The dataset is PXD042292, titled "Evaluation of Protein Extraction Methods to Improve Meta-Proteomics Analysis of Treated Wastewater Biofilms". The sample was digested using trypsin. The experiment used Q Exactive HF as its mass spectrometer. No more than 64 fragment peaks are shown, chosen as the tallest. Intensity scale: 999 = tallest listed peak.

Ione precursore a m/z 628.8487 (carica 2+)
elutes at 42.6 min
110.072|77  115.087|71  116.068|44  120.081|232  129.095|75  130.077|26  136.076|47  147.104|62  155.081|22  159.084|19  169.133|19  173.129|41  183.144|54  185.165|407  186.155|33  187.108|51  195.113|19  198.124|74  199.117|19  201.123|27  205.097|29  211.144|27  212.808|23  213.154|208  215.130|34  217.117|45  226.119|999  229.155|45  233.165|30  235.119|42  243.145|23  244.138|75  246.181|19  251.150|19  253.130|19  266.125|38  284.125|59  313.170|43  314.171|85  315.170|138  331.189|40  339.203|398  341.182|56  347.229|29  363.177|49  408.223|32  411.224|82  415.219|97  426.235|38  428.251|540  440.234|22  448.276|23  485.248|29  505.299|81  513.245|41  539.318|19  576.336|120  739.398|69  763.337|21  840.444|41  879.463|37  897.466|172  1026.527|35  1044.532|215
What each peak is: 246.18 = y(2)+ | 347.23 = y(3)+ | 448.28 = y(4)+ | 505.30 = y(5)+ | 576.34 = y(6)+ | 739.40 = y(7)+ | 840.44 = y(8)+ | 897.47 = y(9)+ | 1044.53 = y(10)+ | 229.16 = y(2)-NH3+ | 879.46 = y(9)-H2O+ | 440.23 = y(9)-H2O++ | 1026.53 = y(10)-H2O+ | 185.17 = a(2)+ | 120.08 = F immonium | 136.08 = Y immonium
Putative IDs:
1) VLFGTYAGTTVK - secure
Modifications: none
Calculated mass: 1255.6812 Da
Bond coverage: 9 of 11
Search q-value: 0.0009
Protein match: Co-chaperonin GroES (groES, S7WCQ7)
Location: 65-76
Neutral mass: 1255.683 Da
Residues whose order the peaks leave open: V1-L2, V11-K12